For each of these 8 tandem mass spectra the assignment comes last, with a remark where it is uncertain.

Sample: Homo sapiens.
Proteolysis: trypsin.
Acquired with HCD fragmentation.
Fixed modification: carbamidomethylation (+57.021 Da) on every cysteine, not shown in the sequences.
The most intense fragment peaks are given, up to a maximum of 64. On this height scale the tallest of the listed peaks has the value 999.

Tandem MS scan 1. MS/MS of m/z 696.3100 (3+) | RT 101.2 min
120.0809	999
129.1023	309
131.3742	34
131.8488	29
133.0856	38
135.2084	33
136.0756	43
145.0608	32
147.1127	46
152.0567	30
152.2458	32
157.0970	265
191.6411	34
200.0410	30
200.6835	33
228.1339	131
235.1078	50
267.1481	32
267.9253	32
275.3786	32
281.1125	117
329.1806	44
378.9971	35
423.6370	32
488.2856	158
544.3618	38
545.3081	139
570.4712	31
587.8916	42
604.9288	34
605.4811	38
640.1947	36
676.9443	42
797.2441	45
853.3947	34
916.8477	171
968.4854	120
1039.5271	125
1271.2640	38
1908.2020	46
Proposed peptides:
1) (carb)-LATGSDDNCAAFFEGPPFK [strong, 90%]
Precursor neutral mass: 2085.908 Da
What each peak is: {"147.1127": "y1", "488.2856": "y4", "545.3081": "y5", "968.4854": "y8", "1039.5271": "y9", "157.0970": "b1", "228.1339": "b2", "329.1806": "b3", "129.1023": "a1", "145.0608": "internal GS", "120.0809": "imm. F"}

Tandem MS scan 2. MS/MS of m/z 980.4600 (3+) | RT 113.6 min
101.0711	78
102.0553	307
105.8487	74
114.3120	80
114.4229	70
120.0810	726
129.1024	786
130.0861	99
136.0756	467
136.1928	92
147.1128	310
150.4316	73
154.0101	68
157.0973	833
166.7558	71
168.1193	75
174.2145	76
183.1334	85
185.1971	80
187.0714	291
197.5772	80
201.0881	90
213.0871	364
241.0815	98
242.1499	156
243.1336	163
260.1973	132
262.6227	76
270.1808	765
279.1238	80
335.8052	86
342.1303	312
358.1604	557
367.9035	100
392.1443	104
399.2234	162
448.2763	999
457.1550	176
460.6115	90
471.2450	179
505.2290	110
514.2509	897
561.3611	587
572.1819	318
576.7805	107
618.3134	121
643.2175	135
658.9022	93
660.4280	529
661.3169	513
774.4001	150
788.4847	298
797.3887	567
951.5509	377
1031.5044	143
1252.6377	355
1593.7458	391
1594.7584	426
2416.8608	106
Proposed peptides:
1) (carb)-LLEDFLQEGEEPDEDDAYQVLSTLK [very strong, 99%]
Precursor neutral mass: 2938.358 Da
What each peak is: {"147.1128": "y1", "260.1973": "y2", "448.2763": "y4", "561.3611": "y5", "660.4280": "y6", "788.4847": "y7", "951.5509": "y8", "1252.6377": "y11", "797.3887": "y14^2+", "157.0973": "b1", "270.1808": "b2", "399.2234": "b3", "514.2509": "b4", "661.3169": "b5", "774.4001": "b6", "1031.5044": "b8", "130.0861": "y1-NH3", "618.3134": "y11-NH3^2+", "129.1024": "a1", "187.0714": "internal EG", "213.0871": "internal PD", "242.1499": "internal LQ", "243.1336": "internal LE", "342.1303": "internal EPD", "358.1604": "internal LED", "392.1443": "internal EDF", "457.1550": "internal PDED", "505.2290": "internal LEDF", "572.1819": "internal PDEDD", "643.2175": "internal PDEDDA", "101.0711": "imm. Q", "102.0553": "imm. E", "120.0810": "imm. F", "136.0756": "imm. Y"}

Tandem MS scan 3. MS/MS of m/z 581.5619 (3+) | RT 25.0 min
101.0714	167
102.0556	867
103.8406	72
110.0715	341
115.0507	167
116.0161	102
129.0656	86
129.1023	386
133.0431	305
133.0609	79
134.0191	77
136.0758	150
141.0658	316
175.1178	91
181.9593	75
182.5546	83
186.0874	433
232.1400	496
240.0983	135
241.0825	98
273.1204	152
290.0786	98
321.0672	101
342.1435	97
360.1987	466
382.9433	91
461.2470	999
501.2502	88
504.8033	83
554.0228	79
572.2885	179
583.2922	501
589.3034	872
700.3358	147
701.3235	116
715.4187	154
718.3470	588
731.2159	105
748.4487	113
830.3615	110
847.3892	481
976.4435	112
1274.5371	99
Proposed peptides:
1) GGASSSCCEEEQTQGR [very strong, 99%]
Precursor neutral mass: 1741.664 Da
What each peak is: {"175.1178": "y1", "232.1400": "y2", "360.1987": "y3", "461.2470": "y4", "589.3034": "y5", "718.3470": "y6", "847.3892": "y7", "115.0507": "b2", "186.0874": "b3", "273.1204": "b4", "700.3358": "y6-H2O", "701.3235": "y6-NH3", "830.3615": "y7-NH3", "342.1435": "b5-H2O", "129.0656": "internal GA", "290.0786": "internal CE", "321.0672": "internal CC", "101.0714": "imm. Q", "102.0556": "imm. E", "133.0431": "imm. C(cam)"}

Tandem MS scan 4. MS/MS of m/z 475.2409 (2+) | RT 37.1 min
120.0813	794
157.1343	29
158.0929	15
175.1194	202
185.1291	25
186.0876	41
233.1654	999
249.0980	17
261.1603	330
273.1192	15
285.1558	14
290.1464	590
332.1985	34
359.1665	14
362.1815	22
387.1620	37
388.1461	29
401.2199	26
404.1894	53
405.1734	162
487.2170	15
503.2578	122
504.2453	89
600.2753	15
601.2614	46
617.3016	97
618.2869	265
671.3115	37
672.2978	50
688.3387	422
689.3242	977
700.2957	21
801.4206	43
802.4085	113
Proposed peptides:
1) FLANVN(deam)DR [very strong, 99%]
Precursor neutral mass: 948.467 Da
What each peak is: {"175.1194": "y1", "290.1464": "y2", "405.1734": "y3", "504.2453": "y4", "618.2869": "y5", "689.3242": "y6", "802.4085": "y7", "261.1603": "b2", "332.1985": "b3", "158.0929": "y1-NH3", "273.1192": "y2-NH3", "387.1620": "y3-H2O", "388.1461": "y3-NH3", "487.2170": "y4-NH3", "600.2753": "y5-H2O", "601.2614": "y5-NH3", "671.3115": "y6-H2O", "672.2978": "y6-NH3", "233.1654": "a2", "157.1343": "internal LA-CO", "185.1291": "internal LA", "186.0876": "internal AN", "285.1558": "internal ANV", "120.0813": "imm. F"}

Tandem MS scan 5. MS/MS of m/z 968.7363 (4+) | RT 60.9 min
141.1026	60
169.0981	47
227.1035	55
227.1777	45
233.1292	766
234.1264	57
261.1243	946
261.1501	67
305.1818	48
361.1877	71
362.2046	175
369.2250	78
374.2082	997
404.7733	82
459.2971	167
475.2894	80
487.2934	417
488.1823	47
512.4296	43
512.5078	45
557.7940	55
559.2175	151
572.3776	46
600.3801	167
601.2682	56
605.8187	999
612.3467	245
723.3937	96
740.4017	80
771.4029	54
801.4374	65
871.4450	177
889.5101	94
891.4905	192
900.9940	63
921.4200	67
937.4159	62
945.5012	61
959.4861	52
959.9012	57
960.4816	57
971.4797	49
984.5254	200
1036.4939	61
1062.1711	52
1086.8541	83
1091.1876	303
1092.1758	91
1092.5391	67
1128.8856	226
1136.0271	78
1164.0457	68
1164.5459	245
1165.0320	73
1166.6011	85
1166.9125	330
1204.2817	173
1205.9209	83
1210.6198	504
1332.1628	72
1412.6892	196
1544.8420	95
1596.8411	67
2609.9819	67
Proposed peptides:
1) PYLLISTQIRMEVGPTMVGDEQSDPELMQHLGASK isolated at M+1 [strong, 90%]
Precursor neutral mass: 3870.916 Da (M+1 peak)
What each peak is: {"305.1818": "y3", "362.2046": "y4", "475.2894": "y5", "612.3467": "y6", "740.4017": "y7", "871.4450": "y8", "984.5254": "y9", "1210.6198": "y11", "605.8187": "y11^2+", "1412.6892": "y13", "921.4200": "y17^2+", "1036.4939": "y19^2+", "1164.0457": "y22^2+", "1062.1711": "y29^3+", "1091.1876": "y30^3+", "1128.8856": "y31^3+", "1204.2817": "y33^3+", "261.1243": "b2", "374.2082": "b3", "487.2934": "b4", "600.3801": "b5", "723.3937": "b12^2+", "1544.8420": "b13", "801.4374": "b14^2+", "891.4905": "b16-H2O^2+", "233.1292": "a2", "459.2971": "a4", "572.3776": "a5", "227.1035": "internal PE", "227.1777": "internal LL", "601.2682": "internal PTMVGD", "1164.5459": "y22^2+ isotope"}

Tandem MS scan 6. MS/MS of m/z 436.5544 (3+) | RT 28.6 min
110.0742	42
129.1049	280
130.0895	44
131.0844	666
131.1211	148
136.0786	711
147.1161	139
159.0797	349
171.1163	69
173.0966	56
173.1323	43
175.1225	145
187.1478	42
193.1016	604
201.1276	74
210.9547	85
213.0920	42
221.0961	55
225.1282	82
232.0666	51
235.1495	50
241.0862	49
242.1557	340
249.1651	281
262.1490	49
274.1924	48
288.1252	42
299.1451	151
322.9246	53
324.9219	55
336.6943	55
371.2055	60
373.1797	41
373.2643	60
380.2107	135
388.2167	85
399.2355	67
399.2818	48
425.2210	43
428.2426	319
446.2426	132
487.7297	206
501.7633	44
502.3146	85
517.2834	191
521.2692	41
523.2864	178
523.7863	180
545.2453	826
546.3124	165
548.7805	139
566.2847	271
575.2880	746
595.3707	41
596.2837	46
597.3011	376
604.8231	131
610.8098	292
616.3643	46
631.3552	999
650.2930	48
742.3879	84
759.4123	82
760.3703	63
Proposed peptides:
1) (carb)-N(deam)NYIQETLLR [very weak, 25%]
2) (carb)-NN(deam)YIQETLLR [very weak, 25%]
3) (carb)-NNYIQ(deam)ETLLR [very weak, 5%]
4) anything else [weak, 45%]
These differ only in where the modification sits.
Precursor neutral mass: 1306.641 Da
What each peak is, taking the likeliest candidate: {"428.2426": "y7-NH3^2+", "136.0786": "imm. Y"}

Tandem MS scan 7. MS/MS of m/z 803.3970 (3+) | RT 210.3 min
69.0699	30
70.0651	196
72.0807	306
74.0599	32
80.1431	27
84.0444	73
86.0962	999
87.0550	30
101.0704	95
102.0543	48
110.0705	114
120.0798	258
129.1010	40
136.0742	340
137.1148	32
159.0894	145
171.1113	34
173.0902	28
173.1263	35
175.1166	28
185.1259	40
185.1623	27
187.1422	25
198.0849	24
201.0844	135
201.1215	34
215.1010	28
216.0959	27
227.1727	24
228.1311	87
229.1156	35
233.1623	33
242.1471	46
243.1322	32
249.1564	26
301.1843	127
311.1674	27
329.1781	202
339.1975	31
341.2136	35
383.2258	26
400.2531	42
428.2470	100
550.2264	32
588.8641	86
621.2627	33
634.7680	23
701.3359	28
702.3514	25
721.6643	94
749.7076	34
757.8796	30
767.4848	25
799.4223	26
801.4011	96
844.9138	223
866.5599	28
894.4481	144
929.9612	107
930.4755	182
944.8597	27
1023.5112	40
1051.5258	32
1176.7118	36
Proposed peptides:
1) AEYWAVSSLTGENVREFFFR [strong, 90%]
Precursor neutral mass: 2407.169 Da
What each peak is: {"175.1166": "y1", "701.3359": "y11^2+", "757.8796": "y12^2+", "801.4011": "y13^2+", "844.9138": "y14^2+", "894.4481": "y15^2+", "929.9612": "y16^2+", "201.0844": "b2", "550.2264": "b4", "621.2627": "b5", "173.0902": "a2", "171.1113": "internal AV", "173.1263": "internal SL-CO", "201.1215": "internal SL", "72.0807": "imm. V", "74.0599": "imm. T", "84.0444": "imm. E-H2O", "86.0962": "imm. L/I", "87.0550": "imm. N", "102.0543": "imm. E", "120.0798": "imm. F", "136.0742": "imm. Y", "159.0894": "imm. W"}

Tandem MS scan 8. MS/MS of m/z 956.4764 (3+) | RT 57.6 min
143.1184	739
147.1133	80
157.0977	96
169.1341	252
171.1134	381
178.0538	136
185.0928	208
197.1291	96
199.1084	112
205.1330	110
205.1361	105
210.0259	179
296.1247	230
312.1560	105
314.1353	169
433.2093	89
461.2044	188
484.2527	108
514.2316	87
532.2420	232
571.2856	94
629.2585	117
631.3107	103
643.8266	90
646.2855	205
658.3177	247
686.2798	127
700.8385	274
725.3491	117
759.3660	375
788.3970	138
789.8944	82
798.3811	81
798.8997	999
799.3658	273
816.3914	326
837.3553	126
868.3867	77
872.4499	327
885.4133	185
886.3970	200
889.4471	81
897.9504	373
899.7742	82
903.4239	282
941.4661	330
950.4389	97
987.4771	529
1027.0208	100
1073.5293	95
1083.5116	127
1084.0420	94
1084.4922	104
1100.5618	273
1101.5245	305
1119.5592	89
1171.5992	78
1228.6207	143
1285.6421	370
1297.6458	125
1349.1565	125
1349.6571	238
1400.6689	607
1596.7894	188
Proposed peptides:
1) AVPSEFANGLSPTPVN(deam)GGALDLTSSHAEK [very strong, 99%]
Precursor neutral mass: 2866.407 Da
What each peak is: {"147.1133": "y1", "484.2527": "y4", "571.2856": "y5", "658.3177": "y6", "759.3660": "y7", "872.4499": "y8", "987.4771": "y9", "1100.5618": "y10", "1171.5992": "y11", "1228.6207": "y12", "1285.6421": "y13", "1400.6689": "y14", "700.8385": "y14^2+", "1596.7894": "y16", "798.8997": "y16^2+", "897.9504": "y18^2+", "941.4661": "y19^2+", "1349.1565": "y27^2+", "899.7742": "y27^3+", "171.1134": "b2", "631.3107": "b6", "816.3914": "b8", "1073.5293": "b11", "789.8944": "y16-H2O^2+", "798.3811": "b8-H2O", "799.3658": "b8-NH3", "143.1184": "a2", "788.3970": "a8", "157.0977": "internal PS-CO", "169.1341": "internal VP-CO", "185.0928": "internal PS", "197.1291": "internal VP", "199.1084": "internal PT", "296.1247": "internal PSE-H2O", "312.1560": "internal PVN(deam)", "314.1353": "internal PSE", "461.2044": "internal PSEF", "532.2420": "internal PSEFA", "646.2855": "internal PSEFAN", "1349.6571": "y27^2+ isotope"}